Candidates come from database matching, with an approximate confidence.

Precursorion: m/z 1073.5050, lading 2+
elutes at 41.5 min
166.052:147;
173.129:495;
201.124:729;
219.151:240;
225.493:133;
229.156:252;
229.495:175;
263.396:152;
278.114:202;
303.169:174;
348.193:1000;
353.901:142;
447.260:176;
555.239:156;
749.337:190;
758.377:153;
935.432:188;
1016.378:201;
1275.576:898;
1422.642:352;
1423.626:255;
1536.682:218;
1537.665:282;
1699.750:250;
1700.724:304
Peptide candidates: {"SIFVYNFPNEWMENDIK": "99%"}
Modified residues: none
Elemental formula: C100H140N22O29S
Calculated mass: 2144.9877 Da
Precursor mass error: +3.6 ppm
Intensity explained: 60%
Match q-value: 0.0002
Measured neutral mass: 2144.995 Da
Peptide ends: one end was not made by the enzyme
Order taken from the database: S1-I2, P8-E10, W11-K17
Interpreted peaks:
- a2, 173.129
- b2, 201.124
- int YN, 278.114
- b3, 348.193
- b4, 447.260
- y7, 935.432
- y10, 1275.576
- y11, 1422.642
- y12, 1536.682
- y13, 1699.750

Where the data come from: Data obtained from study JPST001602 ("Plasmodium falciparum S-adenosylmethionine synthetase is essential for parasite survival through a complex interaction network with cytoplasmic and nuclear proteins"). Sample conditions: organism: Plasmodium falciparum; strain: NF54; extract: streptavidin pull-down of biotinylated proteins; method: nanoLC-MS/MS Orbitrap Exploris 480 DDA positive mode. The peptides come from proteins digested with trypsin. Peptide fragmentation: HCD.